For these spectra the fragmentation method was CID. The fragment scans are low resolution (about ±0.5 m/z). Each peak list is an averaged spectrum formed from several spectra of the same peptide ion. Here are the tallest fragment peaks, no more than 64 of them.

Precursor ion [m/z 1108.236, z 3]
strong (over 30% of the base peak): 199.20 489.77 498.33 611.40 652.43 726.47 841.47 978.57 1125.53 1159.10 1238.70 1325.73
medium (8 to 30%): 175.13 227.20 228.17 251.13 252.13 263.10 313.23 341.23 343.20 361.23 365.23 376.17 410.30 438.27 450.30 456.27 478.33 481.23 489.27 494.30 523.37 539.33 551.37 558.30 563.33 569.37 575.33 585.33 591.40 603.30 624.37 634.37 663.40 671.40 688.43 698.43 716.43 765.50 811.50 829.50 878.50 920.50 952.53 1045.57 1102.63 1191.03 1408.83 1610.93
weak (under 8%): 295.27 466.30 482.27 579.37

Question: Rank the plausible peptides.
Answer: LLGGLDM[Oxidation]LILNHITQTTM[Oxidation]SLFHDDIHSVR (very high)

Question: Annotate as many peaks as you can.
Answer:
175.13	y1
199.20	a2
227.20	b2
313.23	a4
341.23	b4
343.20	y3-H2O
361.23	y3
489.77	y8²⁺
498.33	y4
551.37	b6-H2O
563.33	y9²⁺
569.37	b6
585.33	b11²⁺
611.40	y5
663.40	y11²⁺
688.43	a7
698.43	b7-H2O
716.43	b7
726.47	y6
811.50	b8-H2O
829.50	b8
841.47	y7
952.53	y16²⁺
978.57	y8
1102.63	p-H2O³⁺
1125.53	y9
1191.03	y20²⁺
1238.70	y10
1325.73	y11

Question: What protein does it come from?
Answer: 11-beta-hydroxysteroid dehydrogenase 1 (Hsd11b1, P16232), residues 105 to 133.

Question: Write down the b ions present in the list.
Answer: b2, b4, b6, b7, b8 and b11.